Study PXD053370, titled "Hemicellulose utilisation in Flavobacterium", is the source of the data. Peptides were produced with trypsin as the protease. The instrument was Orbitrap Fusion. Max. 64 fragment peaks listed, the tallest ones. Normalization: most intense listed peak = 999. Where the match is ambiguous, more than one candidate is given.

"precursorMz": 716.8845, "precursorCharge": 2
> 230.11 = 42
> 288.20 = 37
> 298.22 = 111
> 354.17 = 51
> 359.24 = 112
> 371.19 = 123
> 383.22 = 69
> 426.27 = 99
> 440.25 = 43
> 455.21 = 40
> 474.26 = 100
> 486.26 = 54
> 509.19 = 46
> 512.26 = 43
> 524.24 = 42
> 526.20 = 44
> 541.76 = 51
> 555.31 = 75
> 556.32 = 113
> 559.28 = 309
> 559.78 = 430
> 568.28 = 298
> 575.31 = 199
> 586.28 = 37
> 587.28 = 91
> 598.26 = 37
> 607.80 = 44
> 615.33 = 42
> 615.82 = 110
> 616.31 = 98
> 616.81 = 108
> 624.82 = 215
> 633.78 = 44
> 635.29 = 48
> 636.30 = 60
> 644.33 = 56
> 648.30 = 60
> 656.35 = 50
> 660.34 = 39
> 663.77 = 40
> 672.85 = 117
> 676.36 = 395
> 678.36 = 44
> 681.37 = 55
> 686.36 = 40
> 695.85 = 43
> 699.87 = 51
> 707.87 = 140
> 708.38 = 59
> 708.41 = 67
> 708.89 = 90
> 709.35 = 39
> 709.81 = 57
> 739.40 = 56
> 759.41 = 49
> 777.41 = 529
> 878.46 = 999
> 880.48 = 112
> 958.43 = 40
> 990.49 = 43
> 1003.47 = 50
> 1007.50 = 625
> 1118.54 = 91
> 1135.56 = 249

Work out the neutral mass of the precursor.
1431.754 Da, found by subtracting 1.00728 from the m/z and multiplying the difference by 2.

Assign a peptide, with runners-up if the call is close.
#1 ALLQETTTTDAIR - very high

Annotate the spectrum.
ion	m/z
y2	288.20
b3	298.22
y3	359.24
internal LQE	371.19
b4	426.27
y4	474.26
b5	555.31
y10-H2O++	559.28
y10-NH3++	559.78
y10++	568.28
y5	575.31
y11-H2O++	615.82
y11-NH3++	616.31
y11-NH3++ isotope	616.81
y11++	624.82
b6	656.35
y12-NH3++	672.85
y6	676.36
y12++	681.37
precursor-H2O++	707.87
precursor-NH3++	708.38
precursor-NH3++ isotope	708.89
b7-H2O	739.40
y7-H2O	759.41
y7	777.41
y8	878.46
y9	1007.50
y10-NH3	1118.54
y10	1135.56

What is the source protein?
2,3,4,5-tetrahydropyridine-2,6-carboxylate N-succinyltransferase (NU08_3975, A0A444VTT1, Flavobacterium anhuiense), residues 16 to 28 (other genes whose proteins hold it: 1).

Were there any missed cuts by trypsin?
None were missed.

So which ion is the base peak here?
Peak m/z 878.46 -> y8: the last 8 residues (TTTTDAIR), charge 1+.